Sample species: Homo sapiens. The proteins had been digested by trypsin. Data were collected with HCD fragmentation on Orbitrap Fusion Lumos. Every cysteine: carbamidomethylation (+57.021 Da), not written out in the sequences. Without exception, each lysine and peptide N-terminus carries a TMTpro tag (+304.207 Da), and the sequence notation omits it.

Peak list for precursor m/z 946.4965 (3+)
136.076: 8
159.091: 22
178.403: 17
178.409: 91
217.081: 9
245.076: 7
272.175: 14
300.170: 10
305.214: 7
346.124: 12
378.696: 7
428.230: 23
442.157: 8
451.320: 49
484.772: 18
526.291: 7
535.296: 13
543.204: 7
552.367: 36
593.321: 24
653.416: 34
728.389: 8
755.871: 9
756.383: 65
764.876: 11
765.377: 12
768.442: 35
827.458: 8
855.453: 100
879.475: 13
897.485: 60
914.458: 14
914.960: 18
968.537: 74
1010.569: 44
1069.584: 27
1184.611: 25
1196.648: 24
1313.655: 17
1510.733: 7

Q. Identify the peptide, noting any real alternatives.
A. SSNYVLTDEQSLWIEDTTK
How sure: high, 99%

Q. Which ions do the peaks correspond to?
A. 855.45 b5, 968.54 b6, 756.38 b4, 897.49 y5, 451.32 y1, 1010.57 y6, 552.37 y2, 768.44 y4, 653.42 y3, 1069.58 b7, 1184.61 b8, 1196.65 y7, 593.32 b3, 159.09 immonium W, 1313.66 b9, 272.18 LW-28 internal, 879.48 y5-18, 346.12 TDE internal, 300.17 LW internal, 217.08 TD internal, 136.08 immonium Y, 827.46 a5, 728.39 a4, 245.08 DE internal, 1510.73 b11-18, 305.21 whole tag

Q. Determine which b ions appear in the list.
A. b3, b4, b5, b6, b7, b8 and b9.

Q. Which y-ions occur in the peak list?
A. y1, y2, y3, y4, y5, y6 and y7.

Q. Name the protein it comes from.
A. THO complex subunit 1 (THOC1, Q96FV9), residues 340 to 358.

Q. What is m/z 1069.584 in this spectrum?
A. It is b7 at m/z 1069.584: the first 7 residues (SSNYVLT), charge 1+.